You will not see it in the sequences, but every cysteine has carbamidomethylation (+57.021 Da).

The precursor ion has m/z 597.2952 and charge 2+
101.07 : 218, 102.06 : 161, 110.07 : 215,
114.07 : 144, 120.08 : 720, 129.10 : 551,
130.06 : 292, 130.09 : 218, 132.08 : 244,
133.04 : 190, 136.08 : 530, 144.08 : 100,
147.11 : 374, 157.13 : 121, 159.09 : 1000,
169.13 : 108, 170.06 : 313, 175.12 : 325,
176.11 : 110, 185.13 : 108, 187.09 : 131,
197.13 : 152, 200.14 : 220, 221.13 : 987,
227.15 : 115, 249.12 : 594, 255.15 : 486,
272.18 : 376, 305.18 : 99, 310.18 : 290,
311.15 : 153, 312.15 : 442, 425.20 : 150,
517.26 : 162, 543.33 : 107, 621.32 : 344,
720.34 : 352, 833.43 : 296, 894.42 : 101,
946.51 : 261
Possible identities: {"WLDGTPVDYK": 0.99}
Error: -0.5 ppm
Matched intensity: 37%
Bonds covered: 5 of 9
Protein's organism: Rattus norvegicus
Observed mass: 1192.576 Da
Order taken from the database: W1-L2, D3-T5, P6-V7
Ions assigned: 129.10 -> y1-H2O+, 130.09 -> y1-NH3+, 136.08 -> immonium Y, 147.11 -> y1+, 159.09 -> immonium W, 272.18 -> a2+, 310.18 -> y2+, 312.15 -> PVD internal, 425.20 -> y3+, 621.32 -> y5+, 894.42 -> y8+

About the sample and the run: Species of origin: Rattus norvegicus. Sample details: method: nanoLC-MS/MS, data-dependent acquisition, label-free. For digestion, trypsin was used.